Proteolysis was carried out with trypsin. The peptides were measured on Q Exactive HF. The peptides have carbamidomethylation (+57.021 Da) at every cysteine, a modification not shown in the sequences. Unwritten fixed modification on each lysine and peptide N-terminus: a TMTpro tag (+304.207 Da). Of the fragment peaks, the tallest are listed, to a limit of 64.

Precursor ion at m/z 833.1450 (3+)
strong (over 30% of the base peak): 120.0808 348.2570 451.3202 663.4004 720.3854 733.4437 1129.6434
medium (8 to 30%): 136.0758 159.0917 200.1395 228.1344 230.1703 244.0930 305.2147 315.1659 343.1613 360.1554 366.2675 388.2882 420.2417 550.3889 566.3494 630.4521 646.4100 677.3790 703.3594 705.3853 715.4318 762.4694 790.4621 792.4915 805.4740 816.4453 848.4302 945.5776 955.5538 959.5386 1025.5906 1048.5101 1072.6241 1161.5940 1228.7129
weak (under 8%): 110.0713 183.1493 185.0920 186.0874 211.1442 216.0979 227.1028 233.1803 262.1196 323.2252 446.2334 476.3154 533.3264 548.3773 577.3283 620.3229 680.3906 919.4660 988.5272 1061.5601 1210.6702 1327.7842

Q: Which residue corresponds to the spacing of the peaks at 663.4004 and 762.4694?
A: They sit 99.0690 apart, and that matches valine (V) (residue mass 99.0684).

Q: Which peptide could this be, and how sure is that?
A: N[Deamidated]LISPELGVVFFNVPDK - 99%

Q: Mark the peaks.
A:
y3	663.4004
F immonium	120.0808
y1	451.3202
b8	1129.6434
b4	733.4437
b6	959.5386
b9	1228.7129
intact tag	305.2147
b3	646.4100
b4-H2O	715.4318
b7	1072.6241
y4	762.4694
y2	566.3494
b1	420.2417
b10	1327.7842
b2	533.3264

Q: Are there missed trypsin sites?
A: No missed sites.

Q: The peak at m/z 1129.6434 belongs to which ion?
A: It is b8 at m/z 1129.6434: the first 8 residues (NLISPELG), charge 1+.